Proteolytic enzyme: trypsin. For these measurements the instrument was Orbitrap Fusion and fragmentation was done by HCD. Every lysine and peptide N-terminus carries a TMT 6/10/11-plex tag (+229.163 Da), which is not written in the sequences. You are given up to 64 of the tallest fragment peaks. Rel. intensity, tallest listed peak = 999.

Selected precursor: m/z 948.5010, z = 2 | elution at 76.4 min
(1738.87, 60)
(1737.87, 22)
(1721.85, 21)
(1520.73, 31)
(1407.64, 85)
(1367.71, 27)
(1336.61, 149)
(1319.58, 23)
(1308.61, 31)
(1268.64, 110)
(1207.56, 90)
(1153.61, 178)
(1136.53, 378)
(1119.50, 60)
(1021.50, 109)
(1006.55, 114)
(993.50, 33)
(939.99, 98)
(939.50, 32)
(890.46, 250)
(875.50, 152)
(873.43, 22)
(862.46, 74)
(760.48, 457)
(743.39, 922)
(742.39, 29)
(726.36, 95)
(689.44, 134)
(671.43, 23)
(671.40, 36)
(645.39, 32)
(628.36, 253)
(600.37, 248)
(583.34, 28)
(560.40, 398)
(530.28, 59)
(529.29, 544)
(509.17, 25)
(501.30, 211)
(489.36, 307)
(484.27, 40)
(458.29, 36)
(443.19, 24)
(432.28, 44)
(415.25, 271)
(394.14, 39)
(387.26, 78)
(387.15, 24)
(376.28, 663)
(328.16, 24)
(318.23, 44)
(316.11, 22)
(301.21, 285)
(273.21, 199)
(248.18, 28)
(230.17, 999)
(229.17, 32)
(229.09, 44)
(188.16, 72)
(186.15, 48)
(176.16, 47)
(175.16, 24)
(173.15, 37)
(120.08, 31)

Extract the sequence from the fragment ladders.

The precursor at m/z 948.5010, charge 2+, has a neutral mass of 1894.987 Da.

y ladder from the C-terminus, baseline water + proton = 19.018:
y1 376.28: +357.26 = K(+229.16)
y2 489.36: +113.08 = L/I
y3 560.40: +71.04 = A
y4 689.44: +129.04 = E
y5 760.48: +71.04 = A
y6 875.50: +115.02 = D
y7 1006.55: +131.05 = M
y8 1153.61: +147.06 = F
y9 1268.64: +115.03 = D
y10 1367.71: +99.07 = V
Interval from the last y ion to the full peptide (MH+): 528.28 = an unassigned stretch

The b-ion series, read from the N-terminus, with a start of 1.007 (one proton):
b1 301.21: +300.20 = A with the terminal +229.16
b2 415.25: +114.04 = N
b3 529.29: +114.04 = N
b4 628.36: +99.07 = V
b5 743.39: +115.03 = D
b6 890.46: +147.07 = F
b7 1021.50: +131.04 = M
b8 1136.53: +115.03 = D
b9 1207.56: +71.03 = A
b10 1336.61: +129.05 = E
b11 1407.64: +71.03 = A
b12 1520.73: +113.09 = L/I
Step from the last b ion to MH+ less water: 357.25 = K(+229.16)

Calculated mass 1894.986 Da; matched peptide ANNVDFMDAEALK. The masses do not tell L from I, so that choice is not read from the ladders.

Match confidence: 99%
Assignments: y1 376.28, y2 489.36, y3 560.40, y4 689.44, y5 760.48, y6 875.50, y7 1006.55, y8 1153.61, y9 1268.64, y10 1367.71, b1 301.21, b2 415.25, b3 529.29, b4 628.36, b5 743.39, b6 890.46, b7 1021.50, b8 1136.53, b9 1207.56, b10 1336.61, b11 1407.64, b12 1520.73, y4-18 671.43, b5-17 726.36, b6-17 873.43, b8-17 1119.50, b10-17 1319.58, a1 273.21, a2 387.26, a3 501.30, a4 600.37, a6 862.46, a7 993.50, a10 1308.61, precursor-18^2+ 939.50, precursor-17^2+ 939.99, int(NN) 229.09, int(DAE) 316.11, int(NNV) 328.16, int(DAEA) 387.15, int(DFM) 394.14, int(NNVD) 443.19, int(DFMD) 509.17, Imm-F 120.08, cleaved tag 230.17